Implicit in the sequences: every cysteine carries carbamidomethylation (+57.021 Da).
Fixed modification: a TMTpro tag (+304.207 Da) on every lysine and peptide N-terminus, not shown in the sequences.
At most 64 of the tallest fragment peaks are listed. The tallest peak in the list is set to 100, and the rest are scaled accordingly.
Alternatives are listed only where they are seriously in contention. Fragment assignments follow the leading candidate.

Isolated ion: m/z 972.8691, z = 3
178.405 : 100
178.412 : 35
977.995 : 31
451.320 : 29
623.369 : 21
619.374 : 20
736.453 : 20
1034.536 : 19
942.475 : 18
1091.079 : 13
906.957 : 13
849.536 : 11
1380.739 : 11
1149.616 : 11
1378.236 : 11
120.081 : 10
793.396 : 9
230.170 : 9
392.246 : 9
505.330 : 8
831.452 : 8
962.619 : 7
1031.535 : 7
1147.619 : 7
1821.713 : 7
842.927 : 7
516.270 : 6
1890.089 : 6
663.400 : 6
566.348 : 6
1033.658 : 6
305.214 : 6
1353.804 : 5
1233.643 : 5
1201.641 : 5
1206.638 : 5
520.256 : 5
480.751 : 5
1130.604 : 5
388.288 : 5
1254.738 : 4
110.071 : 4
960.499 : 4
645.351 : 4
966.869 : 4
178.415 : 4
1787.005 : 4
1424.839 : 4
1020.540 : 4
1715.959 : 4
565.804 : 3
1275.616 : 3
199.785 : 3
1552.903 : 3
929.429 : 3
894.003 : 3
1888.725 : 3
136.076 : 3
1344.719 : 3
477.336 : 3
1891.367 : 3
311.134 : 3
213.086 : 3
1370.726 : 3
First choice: no confident match
Neutral mass: 2915.585 Da

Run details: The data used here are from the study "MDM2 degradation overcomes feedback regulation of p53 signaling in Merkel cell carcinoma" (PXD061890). The sample was obtained from Homo sapiens. Protease for the digest: trypsin. The measurements used Orbitrap Fusion Lumos as the mass spectrometer and HCD for fragmentation.